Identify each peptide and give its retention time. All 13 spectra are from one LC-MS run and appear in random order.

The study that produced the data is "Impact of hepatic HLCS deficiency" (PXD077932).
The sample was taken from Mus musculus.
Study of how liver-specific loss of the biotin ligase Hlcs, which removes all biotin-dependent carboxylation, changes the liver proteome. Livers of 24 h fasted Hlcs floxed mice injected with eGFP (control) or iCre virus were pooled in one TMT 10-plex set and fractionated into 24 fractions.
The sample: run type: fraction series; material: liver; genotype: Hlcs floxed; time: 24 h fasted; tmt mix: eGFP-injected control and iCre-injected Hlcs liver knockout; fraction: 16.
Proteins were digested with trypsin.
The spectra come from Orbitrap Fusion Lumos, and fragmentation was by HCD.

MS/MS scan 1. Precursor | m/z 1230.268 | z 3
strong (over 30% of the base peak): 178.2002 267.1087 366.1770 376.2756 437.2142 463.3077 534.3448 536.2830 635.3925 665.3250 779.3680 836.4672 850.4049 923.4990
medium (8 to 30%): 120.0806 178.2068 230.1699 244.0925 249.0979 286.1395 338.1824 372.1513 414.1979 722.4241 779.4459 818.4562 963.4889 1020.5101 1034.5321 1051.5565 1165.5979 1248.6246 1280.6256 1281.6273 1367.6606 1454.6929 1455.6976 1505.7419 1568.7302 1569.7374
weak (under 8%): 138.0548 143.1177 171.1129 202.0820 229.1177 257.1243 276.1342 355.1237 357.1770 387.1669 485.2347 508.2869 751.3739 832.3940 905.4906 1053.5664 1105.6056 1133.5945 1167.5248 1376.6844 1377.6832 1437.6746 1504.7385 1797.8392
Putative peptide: [+42.0106]-SHVAVENALGLDQQFAGLDLNSSDNQSGGSTASK[+229.1629]
Certainty: 99%
Alternatives: none found
Matched peaks: 376.2756: y1, 463.3077: y2, 534.3448: y3, 635.3925: y4, 722.4241: y5, 779.4459: y6, 836.4672: y7, 923.4990: y8, 1051.5565: y9, 1165.5979: y10, 1280.6256: y11, 1367.6606: y12, 1454.6929: y13, 1568.7302: y14, 267.1087: b2, 366.1770: b3, 437.2142: b4, 536.2830: b5, 665.3250: b6, 779.3680: b7, 850.4049: b8, 963.4889: b9, 1020.5101: b10, 1133.5945: b11, 1248.6246: b12, 1376.6844: b13, 1504.7385: b14, 818.4562: y7-H2O, 905.4906: y8-H2O, 1034.5321: y9-NH3, 1437.6746: y13-NH3, 249.0979: b2-H2O, 832.3940: b8-H2O, 338.1824: a3, 508.2869: a5, 751.3739: a7, 1105.6056: a11, 143.1177: VA-CO internal, 171.1129: VA internal, 202.0820: NS internal, 229.1177: VE internal, 244.0925: EN internal, 257.1243: QQ internal, 276.1342: QF internal, 286.1395: GLD internal, 357.1770: LDQ internal, 372.1513: DQQ internal, 414.1979: AVEN internal, 485.2347: LDQQ internal, 120.0806: Imm-F, 230.1699: tag ion, 1281.6273: y11+i, 1377.6832: b13+i, 1455.6976: y13+i, 1505.7419: b14+i, 1569.7374: y14+i
Elution time: 67.1 minutes

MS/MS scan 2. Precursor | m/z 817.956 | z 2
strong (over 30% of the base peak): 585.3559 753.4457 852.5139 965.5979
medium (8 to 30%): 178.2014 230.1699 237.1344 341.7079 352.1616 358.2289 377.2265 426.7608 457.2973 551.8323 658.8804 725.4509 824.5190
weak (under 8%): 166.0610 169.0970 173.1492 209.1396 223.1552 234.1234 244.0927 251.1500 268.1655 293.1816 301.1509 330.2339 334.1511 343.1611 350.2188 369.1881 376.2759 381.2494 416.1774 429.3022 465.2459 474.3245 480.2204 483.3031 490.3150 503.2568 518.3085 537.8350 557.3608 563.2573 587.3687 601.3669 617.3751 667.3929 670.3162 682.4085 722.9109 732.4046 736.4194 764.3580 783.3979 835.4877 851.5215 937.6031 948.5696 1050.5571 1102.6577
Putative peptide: [+229.1629]-QVQPAVLHVDQTA
Certainty: 99%
Alternatives: none found
Matched peaks: 670.3162: y6, 783.3979: y7, 1050.5571: y10, 358.2289: b1, 457.2973: b2, 585.3559: b3, 682.4085: b4, 753.4457: b5, 852.5139: b6, 965.5979: b7, 1102.6577: b8, 551.8323: b8^2, 601.3669: b9^2, 658.8804: b10^2, 722.9109: b11^2, 301.1509: y3-H2O, 416.1774: y4-H2O, 736.4194: b5-NH3, 835.4877: b6-NH3, 948.5696: b7-NH3, 330.2339: a1, 429.3022: a2, 557.3608: a3, 725.4509: a5, 824.5190: a6, 937.6031: a7, 169.0970: PA internal, 209.1396: HV-CO internal, 223.1552: LH-CO internal, 237.1344: HV internal, 244.0927: DQ internal, 251.1500: LH internal, 268.1655: PAV internal, 343.1611: VDQ internal, 350.2188: VLH internal, 352.1616: HVD internal, 381.2494: PAVL internal, 465.2459: LHVD internal, 480.2204: HVDQ internal, 518.3085: PAVLH internal, 617.3751: PAVLHV internal, 230.1699: tag ion
Elution time: 47.2 minutes

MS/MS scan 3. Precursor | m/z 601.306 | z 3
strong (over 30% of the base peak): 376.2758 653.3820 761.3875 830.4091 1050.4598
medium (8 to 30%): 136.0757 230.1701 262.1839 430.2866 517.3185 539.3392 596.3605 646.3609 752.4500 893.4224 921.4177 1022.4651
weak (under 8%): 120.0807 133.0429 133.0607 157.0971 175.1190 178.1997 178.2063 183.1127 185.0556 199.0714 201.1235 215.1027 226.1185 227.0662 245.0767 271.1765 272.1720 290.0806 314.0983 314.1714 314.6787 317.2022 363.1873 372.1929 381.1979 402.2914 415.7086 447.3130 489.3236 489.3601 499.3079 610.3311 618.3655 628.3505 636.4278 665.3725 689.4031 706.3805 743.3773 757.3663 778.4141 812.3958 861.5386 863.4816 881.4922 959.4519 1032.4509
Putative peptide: [+229.1629]-SLSEDC[+57.0215]EVGGYK[+229.1629]
Certainty: 99%
Alternatives: none found
Matched peaks: 376.2758: y1, 539.3392: y2, 596.3605: y3, 653.3820: y4, 752.4500: y5, 881.4922: y6, 317.2022: b1, 430.2866: b2, 517.3185: b3, 646.3609: b4, 761.3875: b5, 921.4177: b6, 1050.4598: b7, 863.4816: y6-H2O, 499.3079: b3-H2O, 628.3505: b4-H2O, 743.3773: b5-H2O, 1032.4509: b7-H2O, 402.2914: a2, 489.3236: a3, 618.3655: a4, 893.4224: a6, 1022.4651: a7, 157.0971: VG internal, 183.1127: LS-H2O internal, 201.1235: LS internal, 227.0662: ED-H2O internal, 245.0767: ED internal, 290.0806: C[+57.0215]E internal, 133.0429: Imm-C(cam), 136.0757: Imm-Y, 230.1701: tag ion
Elution time: 46.8 minutes

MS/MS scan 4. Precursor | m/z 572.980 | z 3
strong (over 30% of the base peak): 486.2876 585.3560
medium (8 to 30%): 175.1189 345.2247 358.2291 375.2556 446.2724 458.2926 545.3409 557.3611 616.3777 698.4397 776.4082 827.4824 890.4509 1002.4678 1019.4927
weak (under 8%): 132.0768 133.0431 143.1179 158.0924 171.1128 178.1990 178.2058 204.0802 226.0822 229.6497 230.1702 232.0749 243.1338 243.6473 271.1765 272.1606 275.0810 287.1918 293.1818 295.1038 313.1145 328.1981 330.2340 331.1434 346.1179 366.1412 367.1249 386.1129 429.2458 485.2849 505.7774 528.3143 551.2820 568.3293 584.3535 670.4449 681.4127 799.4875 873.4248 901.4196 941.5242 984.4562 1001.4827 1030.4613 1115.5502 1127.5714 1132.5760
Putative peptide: [+229.1629]-GAQVIENC[+57.0215]AVTGIR
Certainty: 99%
Alternatives: none found
Matched peaks: 175.1189: y1, 345.2247: y3, 446.2724: y4, 545.3409: y5, 616.3777: y6, 776.4082: y7, 890.4509: y8, 1019.4927: y9, 1132.5760: y10, 287.1918: b1, 358.2291: b2, 486.2876: b3, 585.3560: b4, 698.4397: b5, 827.4824: b6, 941.5242: b7, 158.0924: y1-NH3, 271.1765: y2-NH3, 328.1981: y3-NH3, 429.2458: y4-NH3, 528.3143: y5-NH3, 873.4248: y8-NH3, 1001.4827: y9-H2O, 1002.4678: y9-NH3, 1115.5502: y10-NH3, 568.3293: b4-NH3, 681.4127: b5-NH3, 330.2340: a2, 458.2926: a3, 557.3611: a4, 670.4449: a5, 799.4875: a6, 143.1179: AV-CO internal, 171.1128: AV internal, 204.0802: C[+57.0215]A-CO internal, 232.0749: C[+57.0215]A internal, 243.1338: IE internal, 272.1606: AVT internal, 275.0810: NC[+57.0215] internal, 331.1434: C[+57.0215]AV internal, 346.1179: NC[+57.0215]A internal, 133.0431: Imm-C(cam), 230.1702: tag ion
Elution time: 51.5 minutes

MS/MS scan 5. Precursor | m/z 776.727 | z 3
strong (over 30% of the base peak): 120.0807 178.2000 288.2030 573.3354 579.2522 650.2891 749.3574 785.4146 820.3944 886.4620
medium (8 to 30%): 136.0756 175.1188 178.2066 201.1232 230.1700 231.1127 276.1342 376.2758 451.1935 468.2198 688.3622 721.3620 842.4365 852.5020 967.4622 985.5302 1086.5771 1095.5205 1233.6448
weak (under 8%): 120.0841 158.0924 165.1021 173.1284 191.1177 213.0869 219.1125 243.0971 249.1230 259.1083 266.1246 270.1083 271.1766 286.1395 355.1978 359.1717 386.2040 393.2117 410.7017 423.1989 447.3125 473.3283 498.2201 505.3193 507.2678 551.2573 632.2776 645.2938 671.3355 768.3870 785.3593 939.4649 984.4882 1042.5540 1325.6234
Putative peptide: [+42.0106]-AEAHQAVAFQFTVTPDGIDLR
Certainty: 99%
Alternatives: none found
Matched peaks: 175.1188: y1, 288.2030: y2, 573.3354: y5, 688.3622: y6, 785.4146: y7, 393.2117: y7^2, 886.4620: y8, 985.5302: y9, 1086.5771: y10, 1233.6448: y11, 243.0971: b2, 451.1935: b4, 579.2522: b5, 650.2891: b6, 749.3574: b7, 820.3944: b8, 410.7017: b8^2, 967.4622: b9, 1095.5205: b10, 158.0924: y1-NH3, 271.1766: y2-NH3, 386.2040: y3-NH3, 671.3355: y6-NH3, 768.3870: y7-NH3, 632.2776: b6-H2O, 1325.6234: b12-H2O, 286.1395: a3, 423.1989: a4, 551.2573: a5, 721.3620: a7, 939.4649: a9, 173.1284: TV-CO internal, 191.1177: AF-CO internal, 201.1232: TV internal, 213.0869: PD internal, 219.1125: AF internal, 231.1127: FT-H2O internal, 249.1230: FT internal, 266.1246: HQ internal, 270.1083: PDG internal, 276.1342: FQ internal, 498.2201: PDGID internal, 120.0807: Imm-F
Elution time: 70.5 minutes

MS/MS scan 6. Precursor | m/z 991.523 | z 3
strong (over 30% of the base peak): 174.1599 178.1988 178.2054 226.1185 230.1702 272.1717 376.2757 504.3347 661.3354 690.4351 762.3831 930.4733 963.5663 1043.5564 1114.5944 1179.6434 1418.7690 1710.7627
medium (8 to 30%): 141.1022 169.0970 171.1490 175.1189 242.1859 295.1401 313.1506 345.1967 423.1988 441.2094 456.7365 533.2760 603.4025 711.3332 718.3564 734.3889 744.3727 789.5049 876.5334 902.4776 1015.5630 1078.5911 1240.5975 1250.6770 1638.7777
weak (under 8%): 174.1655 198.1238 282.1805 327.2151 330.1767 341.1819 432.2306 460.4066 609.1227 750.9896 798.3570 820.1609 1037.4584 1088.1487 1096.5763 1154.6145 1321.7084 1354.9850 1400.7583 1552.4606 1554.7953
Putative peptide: [+229.1629]-DSTQTPAIAPQSQPAATDSSVSVQK[+229.1629]
Certainty: 99%
Alternatives: none found
Matched peaks: 376.2757: y1, 504.3347: y2, 603.4025: y3, 690.4351: y4, 789.5049: y5, 876.5334: y6, 963.5663: y7, 1078.5911: y8, 1179.6434: y9, 1250.6770: y10, 1321.7084: y11, 1418.7690: y12, 345.1967: b1, 432.2306: b2, 533.2760: b3, 661.3354: b4, 762.3831: b5, 930.4733: b7, 1043.5564: b8, 1114.5944: b9, 1554.7953: b13, 1400.7583: y12-H2O, 744.3727: b5-H2O, 1096.5763: b9-H2O, 734.3889: a5, 902.4776: a7, 1015.5630: a8, 141.1022: PA-CO internal, 169.0970: PA internal, 198.1238: PQ-CO internal, 226.1185: PQ internal, 282.1805: PAI internal, 295.1401: PQS-H2O internal, 313.1506: PQS internal, 341.1819: PAAT internal, 441.2094: PQSQ internal, 230.1702: tag ion
Elution time: 47.5 minutes

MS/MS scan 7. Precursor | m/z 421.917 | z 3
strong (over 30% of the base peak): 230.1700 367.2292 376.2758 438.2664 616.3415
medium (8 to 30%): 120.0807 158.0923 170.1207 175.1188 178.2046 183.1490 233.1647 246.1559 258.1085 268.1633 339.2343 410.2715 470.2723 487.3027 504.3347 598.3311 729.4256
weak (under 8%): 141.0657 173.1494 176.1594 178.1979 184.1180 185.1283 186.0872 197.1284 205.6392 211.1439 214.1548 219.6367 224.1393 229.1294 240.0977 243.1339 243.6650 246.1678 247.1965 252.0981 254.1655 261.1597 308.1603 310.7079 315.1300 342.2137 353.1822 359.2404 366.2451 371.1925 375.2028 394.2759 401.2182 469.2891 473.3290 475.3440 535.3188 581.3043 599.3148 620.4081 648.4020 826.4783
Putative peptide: [+229.1629]-HAPIEQLAR
Certainty: 99%
Alternatives: none found
Matched peaks: 175.1188: y1, 246.1559: y2, 359.2404: y3, 487.3027: y4, 616.3415: y5, 729.4256: y6, 826.4783: y7, 367.2292: b1, 184.1180: b1^2, 438.2664: b2, 219.6367: b2^2, 535.3188: b3, 268.1633: b3^2, 648.4020: b4, 158.0923: y1-NH3, 229.1294: y2-NH3, 342.2137: y3-NH3, 469.2891: y4-H2O, 470.2723: y4-NH3, 598.3311: y5-H2O, 599.3148: y5-NH3, 339.2343: a1, 410.2715: a2, 620.4081: a4, 183.1490: PI-CO internal, 185.1283: LA internal, 211.1439: PI internal, 240.0977: EQ-H2O internal, 243.1339: IE internal, 258.1085: EQ internal, 353.1822: IEQ-H2O internal, 371.1925: IEQ internal, 230.1700: tag ion
Elution time: 32.6 minutes

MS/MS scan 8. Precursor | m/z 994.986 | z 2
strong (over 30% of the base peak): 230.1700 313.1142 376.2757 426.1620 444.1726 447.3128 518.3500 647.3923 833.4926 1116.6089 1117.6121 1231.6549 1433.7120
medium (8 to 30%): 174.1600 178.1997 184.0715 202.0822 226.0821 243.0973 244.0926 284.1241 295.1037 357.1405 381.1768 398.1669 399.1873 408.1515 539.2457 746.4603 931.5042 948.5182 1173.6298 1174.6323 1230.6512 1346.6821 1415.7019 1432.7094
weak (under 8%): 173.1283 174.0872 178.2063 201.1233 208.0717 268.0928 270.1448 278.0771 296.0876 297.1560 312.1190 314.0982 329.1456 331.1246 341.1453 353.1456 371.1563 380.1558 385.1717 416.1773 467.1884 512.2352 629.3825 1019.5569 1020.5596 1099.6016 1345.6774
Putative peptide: [+42.0106]-AENSLSDGGPADSVEAAK[+229.1629]
Certainty: 99%
Alternatives: none found
Matched peaks: 376.2757: y1, 447.3128: y2, 518.3500: y3, 647.3923: y4, 746.4603: y5, 833.4926: y6, 948.5182: y7, 1019.5569: y8, 1116.6089: y9, 1173.6298: y10, 1230.6512: y11, 1345.6774: y12, 1432.7094: y13, 243.0973: b2, 357.1405: b3, 444.1726: b4, 629.3825: y4-H2O, 426.1620: b4-H2O, 539.2457: b5-H2O, 329.1456: a3, 416.1773: a4, 173.1283: SL-CO internal, 174.0872: NS-CO internal, 184.0715: NS-H2O internal, 201.1233: SL internal, 202.0822: NS internal, 226.0821: EN-H2O internal, 244.0926: EN internal, 284.1241: PAD internal, 313.1142: ENS-H2O internal, 331.1246: ENS internal, 341.1453: GPAD internal, 371.1563: PADS internal, 230.1700: tag ion, 1020.5596: y8+i, 1117.6121: y9+i, 1174.6323: y10+i
Elution time: 52.2 minutes

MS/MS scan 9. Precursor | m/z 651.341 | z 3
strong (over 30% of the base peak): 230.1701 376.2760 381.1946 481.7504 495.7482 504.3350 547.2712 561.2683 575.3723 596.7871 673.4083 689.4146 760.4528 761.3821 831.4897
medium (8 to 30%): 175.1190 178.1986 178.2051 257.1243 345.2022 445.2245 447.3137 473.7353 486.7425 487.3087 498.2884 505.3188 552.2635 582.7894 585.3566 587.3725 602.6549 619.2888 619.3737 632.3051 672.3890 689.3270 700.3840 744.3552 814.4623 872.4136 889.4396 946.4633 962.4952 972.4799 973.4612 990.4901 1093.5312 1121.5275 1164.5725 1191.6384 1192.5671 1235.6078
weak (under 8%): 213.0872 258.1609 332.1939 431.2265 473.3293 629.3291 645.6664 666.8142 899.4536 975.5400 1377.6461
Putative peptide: [+229.1629]-REMDQTMAANAQK[+229.1629]
Certainty: 99%
Alternatives: none found
Matched peaks: 376.2760: y1, 504.3350: y2, 575.3723: y3, 689.4146: y4, 760.4528: y5, 831.4897: y6, 1191.6384: y9, 258.1609: b2^2, 761.3821: b4, 381.1946: b4^2, 889.4396: b5, 445.2245: b5^2, 990.4901: b6, 495.7482: b6^2, 1121.5275: b7, 561.2683: b7^2, 1192.5671: b8, 596.7871: b8^2, 632.3051: b9^2, 1377.6461: b10, 689.3270: b10^2, 487.3087: y2-NH3, 672.3890: y4-NH3, 814.4623: y6-NH3, 498.2884: b2-NH3, 629.3291: b3-NH3, 744.3552: b4-NH3, 872.4136: b5-NH3, 972.4799: b6-H2O, 973.4612: b6-NH3, 486.7425: b6-H2O^2, 552.2635: b7-H2O^2, 962.4952: a6, 1093.5312: a7, 1164.5725: a8, 645.6664: parent-NH3^3, 257.1243: AAN internal, 230.1701: tag ion
Elution time: 34.2 minutes

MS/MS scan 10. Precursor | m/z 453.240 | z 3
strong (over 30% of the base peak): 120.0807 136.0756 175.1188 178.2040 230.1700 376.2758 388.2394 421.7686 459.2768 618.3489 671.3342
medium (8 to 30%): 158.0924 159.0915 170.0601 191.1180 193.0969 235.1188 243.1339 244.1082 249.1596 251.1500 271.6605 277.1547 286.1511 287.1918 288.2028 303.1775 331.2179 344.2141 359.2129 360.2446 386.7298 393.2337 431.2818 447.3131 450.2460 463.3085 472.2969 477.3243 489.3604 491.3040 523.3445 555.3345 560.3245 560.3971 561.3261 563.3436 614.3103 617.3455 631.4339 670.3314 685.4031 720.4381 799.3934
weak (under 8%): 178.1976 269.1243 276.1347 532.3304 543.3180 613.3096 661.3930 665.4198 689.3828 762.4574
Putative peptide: [+229.1629]-GTATGAGYFQR
Certainty: 99%
Alternatives: none found
Matched peaks: 175.1188: y1, 303.1775: y2, 450.2460: y3, 613.3096: y4, 670.3314: y5, 287.1918: b1, 388.2394: b2, 459.2768: b3, 560.3245: b4, 617.3455: b5, 158.0924: y1-NH3, 286.1511: y2-NH3, 360.2446: a2, 431.2818: a3, 532.3304: a4, 120.0807: Imm-F, 136.0756: Imm-Y, 230.1700: tag ion
Elution time: 37.4 minutes

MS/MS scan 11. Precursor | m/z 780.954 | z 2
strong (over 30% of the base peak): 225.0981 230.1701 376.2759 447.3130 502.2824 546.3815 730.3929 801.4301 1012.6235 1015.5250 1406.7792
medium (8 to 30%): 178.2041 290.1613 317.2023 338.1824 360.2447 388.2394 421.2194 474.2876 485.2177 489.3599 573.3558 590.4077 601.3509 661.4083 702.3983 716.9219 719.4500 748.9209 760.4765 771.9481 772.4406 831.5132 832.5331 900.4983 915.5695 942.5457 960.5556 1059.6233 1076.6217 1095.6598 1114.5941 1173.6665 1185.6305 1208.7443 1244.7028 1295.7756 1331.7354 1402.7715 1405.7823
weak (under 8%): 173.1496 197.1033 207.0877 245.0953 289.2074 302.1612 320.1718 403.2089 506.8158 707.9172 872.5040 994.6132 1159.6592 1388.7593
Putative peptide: [+229.1629]-SANVEAVDVAK[+229.1629]
Certainty: 99%
Alternatives: none found
Matched peaks: 376.2759: y1, 447.3130: y2, 546.3815: y3, 661.4083: y4, 760.4765: y5, 831.5132: y6, 960.5556: y7, 1059.6233: y8, 1173.6665: y9, 1244.7028: y10, 317.2023: b1, 388.2394: b2, 502.2824: b3, 601.3509: b4, 730.3929: b5, 801.4301: b6, 900.4983: b7, 1015.5250: b8, 1114.5941: b9, 1185.6305: b10, 942.5457: y7-H2O, 289.2074: a1, 360.2447: a2, 474.2876: a3, 573.3558: a4, 702.3983: a5, 872.5040: a7, 771.9481: parent-H2O^2, 772.4406: parent-NH3^2, 230.1701: tag ion
Elution time: 44.1 minutes

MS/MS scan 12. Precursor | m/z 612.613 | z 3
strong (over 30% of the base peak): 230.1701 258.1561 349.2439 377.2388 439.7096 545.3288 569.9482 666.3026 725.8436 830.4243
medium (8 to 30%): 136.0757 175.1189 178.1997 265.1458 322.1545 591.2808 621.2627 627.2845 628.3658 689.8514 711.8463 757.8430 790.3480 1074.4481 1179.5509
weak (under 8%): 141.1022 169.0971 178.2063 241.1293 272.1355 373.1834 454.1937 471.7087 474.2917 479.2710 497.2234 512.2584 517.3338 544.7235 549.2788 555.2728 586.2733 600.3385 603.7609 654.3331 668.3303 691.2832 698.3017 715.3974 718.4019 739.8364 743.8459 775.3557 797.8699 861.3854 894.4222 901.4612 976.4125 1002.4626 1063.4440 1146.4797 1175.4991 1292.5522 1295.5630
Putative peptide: [+229.1629]-FPAM[+15.9949]SDAYDRDM[+15.9949]R
Certainty: 99%
Alternatives: none found
Matched peaks: 175.1189: y1, 322.1545: y2, 471.7087: y7^2, 377.2388: b1, 474.2917: b2, 545.3288: b3, 894.4222: b6, 757.8430: b11^2, 258.1561: y2-CH4SO, 373.1834: y3-CH4SO, 691.2832: y5-NH3, 439.7096: y7-CH4SO^2, 628.3658: b4-CH4SO, 715.3974: b5-CH4SO, 830.4243: b6-CH4SO, 901.4612: b7-CH4SO, 1179.5509: b9-CH4SO, 349.2439: a1, 517.3338: a3, 591.2808: parent-CH4SO^3, 136.0757: Imm-Y, 230.1701: tag ion
Elution time: 37.9 minutes

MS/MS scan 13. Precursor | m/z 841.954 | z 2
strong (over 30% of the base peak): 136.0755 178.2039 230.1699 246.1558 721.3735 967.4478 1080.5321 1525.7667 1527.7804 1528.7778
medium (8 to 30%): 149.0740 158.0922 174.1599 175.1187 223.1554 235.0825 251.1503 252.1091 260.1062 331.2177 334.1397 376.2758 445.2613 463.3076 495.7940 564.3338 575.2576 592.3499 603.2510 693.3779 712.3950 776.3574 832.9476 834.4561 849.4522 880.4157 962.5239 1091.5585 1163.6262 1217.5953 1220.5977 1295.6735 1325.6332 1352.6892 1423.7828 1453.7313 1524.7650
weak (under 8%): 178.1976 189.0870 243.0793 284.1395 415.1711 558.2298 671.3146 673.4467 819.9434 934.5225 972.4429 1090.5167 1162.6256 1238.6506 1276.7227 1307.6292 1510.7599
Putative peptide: [+229.1629]-TGGFEIQEESK[+229.1629]
Certainty: 99%
Alternatives: none found
Matched peaks: 376.2758: y1, 463.3076: y2, 592.3499: y3, 849.4522: y5, 1238.6506: y8, 1295.6735: y9, 1352.6892: y10, 331.2177: b1, 445.2613: b3, 721.3735: b5, 834.4561: b6, 1091.5585: b8, 1220.5977: b9, 1307.6292: b10, 693.3779: a5, 832.9476: parent-H2O^2, 334.1397: GFE internal, 230.1699: tag ion
Elution time: 50.0 minutes